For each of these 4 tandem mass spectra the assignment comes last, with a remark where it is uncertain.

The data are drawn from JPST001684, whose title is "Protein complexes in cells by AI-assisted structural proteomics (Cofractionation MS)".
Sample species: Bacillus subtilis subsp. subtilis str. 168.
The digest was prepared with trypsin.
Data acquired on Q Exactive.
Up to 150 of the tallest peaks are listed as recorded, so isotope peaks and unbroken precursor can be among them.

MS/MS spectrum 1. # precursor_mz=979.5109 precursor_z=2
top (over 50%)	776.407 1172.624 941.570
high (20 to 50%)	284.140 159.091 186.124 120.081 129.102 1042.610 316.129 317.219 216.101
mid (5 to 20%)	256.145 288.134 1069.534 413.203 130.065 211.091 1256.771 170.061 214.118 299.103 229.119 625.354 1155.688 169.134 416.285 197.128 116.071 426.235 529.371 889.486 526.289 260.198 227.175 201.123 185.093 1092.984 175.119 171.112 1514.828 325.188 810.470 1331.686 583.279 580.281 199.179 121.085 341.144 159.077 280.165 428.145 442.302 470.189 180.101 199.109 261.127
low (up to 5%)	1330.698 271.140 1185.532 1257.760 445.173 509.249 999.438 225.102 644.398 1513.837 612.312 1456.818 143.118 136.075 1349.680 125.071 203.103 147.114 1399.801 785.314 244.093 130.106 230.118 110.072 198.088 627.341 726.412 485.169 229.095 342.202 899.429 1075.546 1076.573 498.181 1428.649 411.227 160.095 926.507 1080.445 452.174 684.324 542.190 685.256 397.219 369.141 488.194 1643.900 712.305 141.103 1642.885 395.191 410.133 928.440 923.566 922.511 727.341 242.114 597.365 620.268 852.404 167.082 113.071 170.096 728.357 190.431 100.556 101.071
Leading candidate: WEEGGE(+14.02)TLTPSLDLVGKI
P(correct): 90%
Intensity explained: 29%
Observed mass: 1957.007 Da
Residues whose order the peaks leave open: W1-E2, E6-T7, P10-L12, K17-I18
Peak identities:
imm(W) 159.091
imm(W) M+1 160.095
internal EGG 244.093
y2 260.198
a2 288.134
b2 316.129
y3 317.219
internal LDL 342.202
internal PSLD 413.203
y4 416.285
b3 445.173
internal PSLDL 526.289
y5 529.371
internal PSLDLV 625.354
y6 644.398
b7-18 785.314
y9-18 923.566
y9 941.570
b9-18 999.438
y10 1042.610
y11 1155.688
y13 1399.801
y14 1456.818
y15 1513.837
y15 M+1 1514.828
y16 1642.885
y16 M+1 1643.900

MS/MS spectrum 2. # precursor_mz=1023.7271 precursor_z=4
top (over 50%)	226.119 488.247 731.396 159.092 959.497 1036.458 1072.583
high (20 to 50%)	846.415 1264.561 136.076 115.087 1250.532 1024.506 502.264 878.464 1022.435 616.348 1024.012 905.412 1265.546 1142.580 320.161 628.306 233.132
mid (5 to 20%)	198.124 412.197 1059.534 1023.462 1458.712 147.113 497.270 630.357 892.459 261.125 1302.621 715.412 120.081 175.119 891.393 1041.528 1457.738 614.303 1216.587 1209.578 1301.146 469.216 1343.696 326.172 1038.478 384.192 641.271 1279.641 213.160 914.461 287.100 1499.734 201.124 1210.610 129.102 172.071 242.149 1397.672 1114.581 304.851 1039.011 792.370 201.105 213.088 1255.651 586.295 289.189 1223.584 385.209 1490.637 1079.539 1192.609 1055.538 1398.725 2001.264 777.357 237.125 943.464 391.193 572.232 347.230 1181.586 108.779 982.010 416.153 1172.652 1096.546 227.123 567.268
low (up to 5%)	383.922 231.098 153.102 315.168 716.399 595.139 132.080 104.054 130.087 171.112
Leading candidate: SLE(+14.02)HFYNMPMPQWGGDLNSLNFDEITYYVKPSER
P(correct): 35%
Alternatives: another sequence or form (prob. 65%)
Observed mass: 4090.879 Da
Peak identities:
imm(M) 104.054
imm(F) 120.081
imm(Y) 136.076
imm(W) 159.092
y1 175.119
b2 201.124
internal LNS 315.168
b3-18 326.172
y3 391.193
internal PQW 412.197
internal WGGD 416.153
internal PQWG 469.216
y4 488.247
b9^2 567.268
y5 616.348
b5 628.306
internal PQWGGD 641.271
y6 715.412
y7 878.464
b7 905.412
y24^3 943.464
b8 1036.458
y8 1041.528
y9 1142.580
y10 1255.651
b10 1264.561
y12 1499.734

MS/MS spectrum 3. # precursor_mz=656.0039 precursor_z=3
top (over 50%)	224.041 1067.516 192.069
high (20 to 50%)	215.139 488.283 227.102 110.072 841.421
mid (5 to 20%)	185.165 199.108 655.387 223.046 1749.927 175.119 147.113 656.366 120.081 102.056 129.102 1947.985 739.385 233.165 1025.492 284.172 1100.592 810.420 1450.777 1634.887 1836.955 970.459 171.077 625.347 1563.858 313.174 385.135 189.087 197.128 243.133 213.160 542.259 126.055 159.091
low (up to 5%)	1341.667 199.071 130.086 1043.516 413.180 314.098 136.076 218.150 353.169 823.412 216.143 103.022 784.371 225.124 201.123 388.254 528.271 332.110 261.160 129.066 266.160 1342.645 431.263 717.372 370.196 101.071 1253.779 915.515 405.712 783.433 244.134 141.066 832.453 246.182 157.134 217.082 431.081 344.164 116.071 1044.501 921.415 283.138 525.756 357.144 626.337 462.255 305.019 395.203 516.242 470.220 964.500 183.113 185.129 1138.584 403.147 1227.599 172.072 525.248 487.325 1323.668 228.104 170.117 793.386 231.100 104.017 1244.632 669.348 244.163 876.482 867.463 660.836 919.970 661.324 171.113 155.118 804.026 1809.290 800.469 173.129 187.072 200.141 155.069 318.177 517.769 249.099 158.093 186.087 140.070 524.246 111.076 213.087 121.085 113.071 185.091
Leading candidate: ESDAILREEIANHGLE(+14.02)R
P(correct): 85%
Alternatives: another sequence or form (prob. 15%)
Intensity explained: 25%
Observed mass: 1964.990 Da
Residues whose order the peaks leave open: R7-E9
Peak identities:
a1 102.056
imm(H) 110.072
imm(H) M+1 111.076
y1-17 158.093
y1 175.119
a2 189.087
b2-18 199.071
b2 217.082
y5^2 313.174
b3-18 314.098
y2 318.177
b3 332.110
y6^2 370.196
b4-18 385.135
b4 403.147
y7^2 405.712
y3 431.263
y8^2 462.255
y4 488.283
y9-18^2 517.769
y5 625.347
y11-17^2 660.836
y11^2 669.348
y12-17^2 717.372
y6 739.385
y7-17 793.386
y7 810.420
b9-18 1025.492
b10-18 1138.584
b12-18 1323.668
b12 1341.667
y12 1450.777
y13 1563.858
y14 1634.887
y15 1749.927
y16 1836.955

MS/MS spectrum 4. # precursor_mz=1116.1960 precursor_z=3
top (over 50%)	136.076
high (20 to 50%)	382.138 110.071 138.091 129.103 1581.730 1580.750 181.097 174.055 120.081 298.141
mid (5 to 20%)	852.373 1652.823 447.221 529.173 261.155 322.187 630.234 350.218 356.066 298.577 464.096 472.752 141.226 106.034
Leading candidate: YW(+31.99)M(+15.99)TFNEINVVLHAPFTGGGLVFEEGENK
P(correct): 40%
Alternatives: another sequence or form (prob. 60%)
Observed mass: 3345.566 Da
Peak identities:
imm(H) 110.071
imm(F) 120.081
y1-18 129.103
imm(Y) 136.076
y2 261.155
internal LHA 322.187
internal VLH 350.218
b2 382.138
y4 447.221
b3 529.173
y7 852.373
y15 1580.750